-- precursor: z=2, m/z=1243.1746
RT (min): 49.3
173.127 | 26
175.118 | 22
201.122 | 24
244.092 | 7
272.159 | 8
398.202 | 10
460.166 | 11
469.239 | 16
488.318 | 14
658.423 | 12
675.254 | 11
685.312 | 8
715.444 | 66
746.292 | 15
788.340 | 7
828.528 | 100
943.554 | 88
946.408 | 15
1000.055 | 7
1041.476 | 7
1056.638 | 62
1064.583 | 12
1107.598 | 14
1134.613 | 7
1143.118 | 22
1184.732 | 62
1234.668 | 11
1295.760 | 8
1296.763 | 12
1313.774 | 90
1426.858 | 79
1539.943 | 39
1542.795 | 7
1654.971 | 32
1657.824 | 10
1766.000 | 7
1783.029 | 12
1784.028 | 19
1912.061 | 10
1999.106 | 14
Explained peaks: 175.118 -> y(1); 488.318 -> y(4); 658.423 -> y(6); 715.444 -> y(7); 828.528 -> y(8); 943.554 -> y(9); 1056.638 -> y(10); 1184.732 -> y(11); 1313.774 -> y(12); 1426.858 -> y(13); 1539.943 -> y(14); 1654.971 -> y(15); 1783.029 -> y(16); 1912.061 -> y(17); 1999.106 -> y(18); 1000.055 -> y(18)++; 1107.598 -> y(21)++; 1143.118 -> y(22)++; 201.122 -> b(2); 272.159 -> b(3); 946.408 -> b(10); 1542.795 -> b(15); 1657.824 -> b(16); 1295.760 -> y(12)-H2O; 1766.000 -> y(16)-NH3; 1134.613 -> y(22)-NH3++; 398.202 -> b(5)-H2O; 469.239 -> b(6)-H2O; 685.312 -> b(8)-H2O; 1041.476 -> b(11)-H2O; 173.127 -> a(2); 1234.668 -> precursor-NH3++; 244.092 -> int. QD; 460.166 -> int. SEQD; 1296.763 -> y(12)-H2O iso1; 1784.028 -> y(16) iso1
Best hit: TVASGASEQDIIEKIDIGGISLIR
Reliability: near certain, 99%
Modifications: none; Molecular formula: C107H185N29O38; Monoisotopic mass: 2484.3435 Da; Precursor error: -3.6 ppm; Explained intensity: 96%; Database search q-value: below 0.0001; Source protein: Bifunctional purine biosynthesis protein PurH (purH, A5FJX9); Observed mass: 2484.335 Da; Residues whose order the peaks leave open: T1-V2, S4-A6, G19-I20, S21-I23

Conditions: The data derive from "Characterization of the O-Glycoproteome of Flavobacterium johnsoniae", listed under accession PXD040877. The sample was prepared from Flavobacterium johnsoniae UW101. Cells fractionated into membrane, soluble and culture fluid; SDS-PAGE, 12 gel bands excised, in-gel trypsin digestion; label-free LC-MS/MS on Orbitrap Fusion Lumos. Conditions of this sample: strain: UW101; extract: SDS-PAGE gel bands, trypsin digest. Proteins were digested with trypsin. Measured on Orbitrap Fusion Lumos.